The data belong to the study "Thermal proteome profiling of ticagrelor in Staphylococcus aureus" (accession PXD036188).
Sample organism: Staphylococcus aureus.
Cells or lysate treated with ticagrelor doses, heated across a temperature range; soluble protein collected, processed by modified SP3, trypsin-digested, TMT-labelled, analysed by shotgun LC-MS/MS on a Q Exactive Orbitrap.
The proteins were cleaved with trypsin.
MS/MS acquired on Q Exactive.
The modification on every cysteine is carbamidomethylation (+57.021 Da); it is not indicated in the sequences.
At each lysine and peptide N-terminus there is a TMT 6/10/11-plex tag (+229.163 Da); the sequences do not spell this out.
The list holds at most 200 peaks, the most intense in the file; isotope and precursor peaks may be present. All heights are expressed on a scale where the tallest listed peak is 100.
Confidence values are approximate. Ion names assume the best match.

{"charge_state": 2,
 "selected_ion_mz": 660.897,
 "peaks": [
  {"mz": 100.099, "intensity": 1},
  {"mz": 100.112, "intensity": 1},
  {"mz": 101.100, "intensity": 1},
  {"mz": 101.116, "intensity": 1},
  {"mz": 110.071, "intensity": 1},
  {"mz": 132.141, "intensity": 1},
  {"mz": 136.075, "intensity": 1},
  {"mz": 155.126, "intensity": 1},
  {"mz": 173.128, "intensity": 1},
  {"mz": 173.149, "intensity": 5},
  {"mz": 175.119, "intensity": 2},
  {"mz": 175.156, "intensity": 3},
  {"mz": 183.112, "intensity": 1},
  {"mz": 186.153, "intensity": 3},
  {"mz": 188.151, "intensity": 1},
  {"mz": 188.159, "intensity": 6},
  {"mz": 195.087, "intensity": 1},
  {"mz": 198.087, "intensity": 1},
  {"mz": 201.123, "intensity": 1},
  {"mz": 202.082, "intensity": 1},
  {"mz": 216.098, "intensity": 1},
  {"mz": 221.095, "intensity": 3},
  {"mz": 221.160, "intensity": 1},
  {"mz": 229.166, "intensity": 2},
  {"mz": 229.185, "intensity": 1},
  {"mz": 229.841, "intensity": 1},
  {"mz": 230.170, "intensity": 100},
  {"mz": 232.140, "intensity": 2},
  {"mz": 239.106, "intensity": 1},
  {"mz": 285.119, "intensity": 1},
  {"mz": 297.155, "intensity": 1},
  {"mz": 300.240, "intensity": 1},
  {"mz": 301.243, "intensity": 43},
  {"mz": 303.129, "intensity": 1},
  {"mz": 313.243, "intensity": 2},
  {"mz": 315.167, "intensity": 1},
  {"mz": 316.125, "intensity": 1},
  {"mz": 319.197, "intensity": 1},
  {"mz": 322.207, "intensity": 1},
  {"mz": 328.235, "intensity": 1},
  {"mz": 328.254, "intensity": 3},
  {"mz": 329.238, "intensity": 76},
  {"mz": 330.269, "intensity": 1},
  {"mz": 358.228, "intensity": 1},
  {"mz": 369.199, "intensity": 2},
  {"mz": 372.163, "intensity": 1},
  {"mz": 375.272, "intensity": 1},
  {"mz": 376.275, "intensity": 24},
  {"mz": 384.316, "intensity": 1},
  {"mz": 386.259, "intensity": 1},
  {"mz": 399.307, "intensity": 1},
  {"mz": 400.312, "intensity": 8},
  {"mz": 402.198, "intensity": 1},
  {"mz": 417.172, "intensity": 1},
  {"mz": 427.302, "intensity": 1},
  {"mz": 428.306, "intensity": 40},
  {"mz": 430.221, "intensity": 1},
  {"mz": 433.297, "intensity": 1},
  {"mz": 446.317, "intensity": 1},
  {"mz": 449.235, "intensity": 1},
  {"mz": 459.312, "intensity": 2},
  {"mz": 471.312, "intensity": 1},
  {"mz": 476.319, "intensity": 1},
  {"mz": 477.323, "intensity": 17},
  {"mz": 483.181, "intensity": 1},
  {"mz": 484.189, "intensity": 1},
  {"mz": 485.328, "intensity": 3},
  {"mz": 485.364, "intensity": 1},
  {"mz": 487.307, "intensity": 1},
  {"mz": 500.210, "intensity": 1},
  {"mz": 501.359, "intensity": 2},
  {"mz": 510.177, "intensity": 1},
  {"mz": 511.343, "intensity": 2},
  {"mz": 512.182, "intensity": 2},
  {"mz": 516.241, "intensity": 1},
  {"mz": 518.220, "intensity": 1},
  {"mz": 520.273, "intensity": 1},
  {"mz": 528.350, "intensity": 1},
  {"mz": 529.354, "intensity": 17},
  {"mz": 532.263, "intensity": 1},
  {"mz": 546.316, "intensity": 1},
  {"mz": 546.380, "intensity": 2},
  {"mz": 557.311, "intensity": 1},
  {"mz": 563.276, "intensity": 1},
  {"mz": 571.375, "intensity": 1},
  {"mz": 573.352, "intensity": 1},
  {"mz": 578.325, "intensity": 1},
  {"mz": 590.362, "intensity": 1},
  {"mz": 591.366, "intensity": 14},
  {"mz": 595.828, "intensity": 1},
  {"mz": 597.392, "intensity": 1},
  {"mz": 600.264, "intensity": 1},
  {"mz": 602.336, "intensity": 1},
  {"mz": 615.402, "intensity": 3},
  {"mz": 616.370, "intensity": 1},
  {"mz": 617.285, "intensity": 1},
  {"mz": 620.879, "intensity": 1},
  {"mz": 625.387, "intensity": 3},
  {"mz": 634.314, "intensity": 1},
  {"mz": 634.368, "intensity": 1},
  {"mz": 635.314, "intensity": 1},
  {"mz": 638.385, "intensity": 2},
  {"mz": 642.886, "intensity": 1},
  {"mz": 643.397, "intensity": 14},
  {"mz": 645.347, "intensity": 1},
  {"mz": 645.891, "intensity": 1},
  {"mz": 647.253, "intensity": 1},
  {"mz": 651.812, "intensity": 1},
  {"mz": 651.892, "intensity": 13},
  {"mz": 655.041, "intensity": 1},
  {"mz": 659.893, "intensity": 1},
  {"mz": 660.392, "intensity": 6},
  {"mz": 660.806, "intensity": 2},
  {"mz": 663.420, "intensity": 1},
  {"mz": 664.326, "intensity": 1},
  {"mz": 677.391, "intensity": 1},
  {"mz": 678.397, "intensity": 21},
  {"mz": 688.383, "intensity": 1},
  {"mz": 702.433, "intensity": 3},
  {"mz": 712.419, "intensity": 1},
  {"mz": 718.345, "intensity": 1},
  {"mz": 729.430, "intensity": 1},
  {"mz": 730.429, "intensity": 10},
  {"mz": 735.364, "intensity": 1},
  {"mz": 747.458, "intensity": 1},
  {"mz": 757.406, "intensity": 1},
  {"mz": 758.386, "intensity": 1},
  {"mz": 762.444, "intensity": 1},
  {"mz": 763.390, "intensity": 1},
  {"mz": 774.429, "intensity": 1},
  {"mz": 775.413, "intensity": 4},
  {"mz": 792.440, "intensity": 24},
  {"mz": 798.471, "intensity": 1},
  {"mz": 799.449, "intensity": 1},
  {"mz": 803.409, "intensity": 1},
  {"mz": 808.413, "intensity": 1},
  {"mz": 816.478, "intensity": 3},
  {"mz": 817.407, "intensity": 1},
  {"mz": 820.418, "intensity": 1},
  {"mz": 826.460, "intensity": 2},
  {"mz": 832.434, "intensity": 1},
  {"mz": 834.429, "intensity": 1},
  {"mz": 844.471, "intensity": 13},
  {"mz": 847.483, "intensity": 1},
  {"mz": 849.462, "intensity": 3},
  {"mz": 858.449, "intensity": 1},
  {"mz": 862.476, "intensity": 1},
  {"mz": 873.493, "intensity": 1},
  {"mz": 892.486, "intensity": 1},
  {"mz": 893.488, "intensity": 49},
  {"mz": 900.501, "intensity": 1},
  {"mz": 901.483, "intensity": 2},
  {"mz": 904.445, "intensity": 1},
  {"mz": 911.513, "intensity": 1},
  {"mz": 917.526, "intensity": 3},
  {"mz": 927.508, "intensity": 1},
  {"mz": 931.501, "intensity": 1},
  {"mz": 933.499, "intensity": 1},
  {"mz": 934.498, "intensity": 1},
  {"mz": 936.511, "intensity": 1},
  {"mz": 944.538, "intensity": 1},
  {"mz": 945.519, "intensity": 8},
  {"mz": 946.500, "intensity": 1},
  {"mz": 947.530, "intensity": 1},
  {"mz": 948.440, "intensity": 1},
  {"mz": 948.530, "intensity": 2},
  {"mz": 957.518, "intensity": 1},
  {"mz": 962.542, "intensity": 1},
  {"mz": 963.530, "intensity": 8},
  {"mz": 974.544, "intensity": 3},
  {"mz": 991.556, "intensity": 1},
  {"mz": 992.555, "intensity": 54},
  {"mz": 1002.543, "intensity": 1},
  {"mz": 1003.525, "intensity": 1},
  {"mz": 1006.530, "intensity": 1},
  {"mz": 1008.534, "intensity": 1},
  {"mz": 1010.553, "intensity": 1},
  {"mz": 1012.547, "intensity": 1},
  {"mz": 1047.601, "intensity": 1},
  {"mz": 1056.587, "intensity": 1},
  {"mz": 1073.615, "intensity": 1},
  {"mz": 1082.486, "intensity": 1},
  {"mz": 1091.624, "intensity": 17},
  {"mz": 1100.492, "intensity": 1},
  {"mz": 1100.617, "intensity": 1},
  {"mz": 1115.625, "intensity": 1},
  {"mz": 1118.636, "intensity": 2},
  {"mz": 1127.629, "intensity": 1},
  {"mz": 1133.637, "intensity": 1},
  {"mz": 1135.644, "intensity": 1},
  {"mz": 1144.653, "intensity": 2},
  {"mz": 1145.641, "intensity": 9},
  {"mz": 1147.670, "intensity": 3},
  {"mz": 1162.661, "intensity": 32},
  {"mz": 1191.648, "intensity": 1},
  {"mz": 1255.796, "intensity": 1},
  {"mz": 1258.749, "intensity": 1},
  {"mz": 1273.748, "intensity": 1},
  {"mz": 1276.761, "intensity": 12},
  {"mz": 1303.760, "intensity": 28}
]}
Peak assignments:
| m/z | ion |
|---|---|
| 376.275 | y1 |
| 477.323 | y2 |
| 591.366 | y3 |
| 678.397 | y4 |
| 792.440 | y5 |
| 893.488 | y6 |
| 992.555 | y7 |
| 329.238 | b1 |
| 428.306 | b2 |
| 529.354 | b3 |
| 643.397 | b4 |
| 730.429 | b5 |
| 844.471 | b6 |
| 945.519 | b7 |
| 459.312 | y2-H2O |
| 573.352 | y3-H2O |
| 774.429 | y5-H2O |
| 775.413 | y5-NH3 |
| 974.544 | y7-H2O |
| 511.343 | b3-H2O |
| 625.387 | b4-H2O |
| 712.419 | b5-H2O |
| 826.460 | b6-H2O |
| 927.508 | b7-H2O |
| 301.243 | a1 |
| 400.312 | a2 |
| 501.359 | a3 |
| 615.402 | a4 |
| 702.433 | a5 |
| 816.478 | a6 |
| 917.526 | a7 |
| 651.892 | prec-H2O(2+) |
| 173.128 | internal-VT-CO |
| 183.112 | internal-VT-H2O |
| 198.087 | internal-TN-H2O |
| 201.123 | internal-VT |
| 202.082 | internal-NS |
| 216.098 | internal-TN |
| 285.119 | internal-TNS-H2O |
| 297.155 | internal-VTN-H2O |
| 303.129 | internal-TNS |
| 315.167 | internal-VTN |
| 316.125 | internal-NSN |
| 402.198 | internal-VTNS |
| 417.172 | internal-TNSN |
| 230.170 | whole tag |
Rank 1: VVTNSNTK
How sure: almost certain, 99%
Modifications: only the fixed ones; Chemical formula: C51[13C]8H103N13[15N]2O18; Monoisotopic mass: 1319.7815 Da; Share of listed intensity explained: 71%; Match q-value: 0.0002